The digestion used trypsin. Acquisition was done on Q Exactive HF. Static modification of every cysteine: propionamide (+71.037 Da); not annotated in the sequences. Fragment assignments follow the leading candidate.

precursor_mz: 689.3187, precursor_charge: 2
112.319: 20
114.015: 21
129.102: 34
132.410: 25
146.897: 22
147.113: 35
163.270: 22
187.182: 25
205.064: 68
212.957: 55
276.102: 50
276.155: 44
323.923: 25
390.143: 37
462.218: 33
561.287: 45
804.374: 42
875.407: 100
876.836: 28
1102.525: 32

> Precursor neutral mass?
1376.623 Da, which is the difference m/z − 1.00728 multiplied by 2.

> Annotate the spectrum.
147.113 y1
276.155 y2
462.218 y4
561.287 y5
804.374 y7
875.407 y8
1102.525 y10
205.064 b2
276.102 b3
390.143 b4
129.102 y1-18

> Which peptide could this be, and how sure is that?
M[+15.9949]GANIANEVADEK, secure, 99%

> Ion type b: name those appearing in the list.
b2, b3 and b4.

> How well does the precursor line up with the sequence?
The error is -1.0 ppm relative to the theoretical m/z of 689.3194.

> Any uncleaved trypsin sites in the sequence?
No, none.

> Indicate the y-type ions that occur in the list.
y1, y2, y4, y5, y7, y8 and y10.